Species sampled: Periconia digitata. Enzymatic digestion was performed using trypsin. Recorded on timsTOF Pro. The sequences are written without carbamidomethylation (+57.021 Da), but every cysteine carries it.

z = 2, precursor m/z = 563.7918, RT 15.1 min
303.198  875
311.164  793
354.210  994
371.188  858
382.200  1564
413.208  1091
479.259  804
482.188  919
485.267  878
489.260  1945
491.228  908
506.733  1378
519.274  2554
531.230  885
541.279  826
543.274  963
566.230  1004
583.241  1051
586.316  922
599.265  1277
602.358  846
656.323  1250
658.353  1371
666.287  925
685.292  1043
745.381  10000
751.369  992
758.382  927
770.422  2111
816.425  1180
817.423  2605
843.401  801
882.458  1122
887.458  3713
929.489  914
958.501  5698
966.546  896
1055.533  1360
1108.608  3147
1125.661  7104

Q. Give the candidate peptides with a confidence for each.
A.
* APAAAPEPQFK (almost certain, 99%)

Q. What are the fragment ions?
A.
y6: 745.381
y7: 816.425
y8: 887.458
y9: 958.501
y10: 1055.533
b6: 479.259
y10-H2O^2+: 519.274

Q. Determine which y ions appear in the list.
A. y6, y7, y8, y9 and y10.